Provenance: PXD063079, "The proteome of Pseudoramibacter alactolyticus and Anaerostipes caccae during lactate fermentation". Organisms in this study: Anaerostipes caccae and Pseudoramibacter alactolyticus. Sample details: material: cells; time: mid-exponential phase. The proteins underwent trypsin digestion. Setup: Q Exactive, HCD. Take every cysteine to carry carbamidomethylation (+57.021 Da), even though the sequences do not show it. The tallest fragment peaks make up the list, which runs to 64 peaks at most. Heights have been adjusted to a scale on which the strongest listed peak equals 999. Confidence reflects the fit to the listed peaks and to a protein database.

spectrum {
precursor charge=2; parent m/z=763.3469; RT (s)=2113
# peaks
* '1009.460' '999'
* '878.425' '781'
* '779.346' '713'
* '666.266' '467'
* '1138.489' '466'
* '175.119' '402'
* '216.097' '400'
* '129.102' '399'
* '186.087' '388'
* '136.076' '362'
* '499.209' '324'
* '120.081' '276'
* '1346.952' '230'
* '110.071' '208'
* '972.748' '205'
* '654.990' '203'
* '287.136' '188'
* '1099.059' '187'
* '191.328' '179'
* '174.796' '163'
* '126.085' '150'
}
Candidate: ATNTEMVICEMAR, 98%
Mods: only the fixed ones; Molecular formula: C60H104N18O22S3; Calculated monoisotopic mass: 1524.6735 Da; Error: +3.8 ppm; Share of listed intensity explained: 62%; Backbone bonds with an ion: 7 of 12; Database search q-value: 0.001; Protein: BMC domain protein (HMP0721_2479, E6MKE3); Residues: 93-105
Annotated peaks:
* 175.119 = y1
* 216.097 = int. TN
* 287.136 = b3
* 499.209 = b5-H2O
* 666.266 = y5
* 779.346 = y6
* 878.425 = y7
* 1009.460 = y8
* 1138.489 = y9